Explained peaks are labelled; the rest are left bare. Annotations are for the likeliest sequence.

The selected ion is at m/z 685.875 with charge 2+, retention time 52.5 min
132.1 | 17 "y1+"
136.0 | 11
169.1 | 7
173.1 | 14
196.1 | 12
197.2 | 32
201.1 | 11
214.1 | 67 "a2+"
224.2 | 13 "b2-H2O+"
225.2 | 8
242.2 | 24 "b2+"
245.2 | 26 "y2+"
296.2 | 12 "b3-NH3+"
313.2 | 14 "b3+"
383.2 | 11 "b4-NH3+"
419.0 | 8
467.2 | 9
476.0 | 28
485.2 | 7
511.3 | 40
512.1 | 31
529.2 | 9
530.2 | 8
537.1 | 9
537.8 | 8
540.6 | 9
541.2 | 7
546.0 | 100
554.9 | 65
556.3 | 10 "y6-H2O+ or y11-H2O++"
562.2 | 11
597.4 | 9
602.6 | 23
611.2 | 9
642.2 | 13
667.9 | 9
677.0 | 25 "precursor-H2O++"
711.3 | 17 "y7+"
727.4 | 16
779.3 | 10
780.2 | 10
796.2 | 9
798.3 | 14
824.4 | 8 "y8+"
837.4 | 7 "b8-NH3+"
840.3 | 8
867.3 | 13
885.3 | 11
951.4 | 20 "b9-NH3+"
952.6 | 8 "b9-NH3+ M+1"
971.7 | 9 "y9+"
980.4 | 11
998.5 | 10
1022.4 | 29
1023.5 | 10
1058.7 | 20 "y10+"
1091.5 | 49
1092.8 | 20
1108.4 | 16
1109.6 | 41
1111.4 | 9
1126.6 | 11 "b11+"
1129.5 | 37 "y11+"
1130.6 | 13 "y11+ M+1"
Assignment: QLASFLHGNASLL
Posterior probability: 99%
Other possibilities: n/a
Formula: C62H99N17O18 | Share of listed intensity explained: 32% | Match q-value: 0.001 | Source protein: Breast cancer anti-estrogen resistance protein 1 (BCAR1, P56945) | Protein positions: 592-604 | Cleavage: one end was not made by the enzyme | Order taken from the database: Q1-L2, H7-S11

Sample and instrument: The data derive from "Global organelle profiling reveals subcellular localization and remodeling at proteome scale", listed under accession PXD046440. Species listed for the study: Homo sapiens and Human coronavirus OC43. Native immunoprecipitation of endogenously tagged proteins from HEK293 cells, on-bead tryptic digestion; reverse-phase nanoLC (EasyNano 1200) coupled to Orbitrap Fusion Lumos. Conditions of this sample: strain: HEK293; material: cells. Protease for the digest: trypsin. Which instrument and fragmentation? Orbitrap Fusion Lumos and HCD. Fragment masses are of low resolution, good to about 0.5 m/z.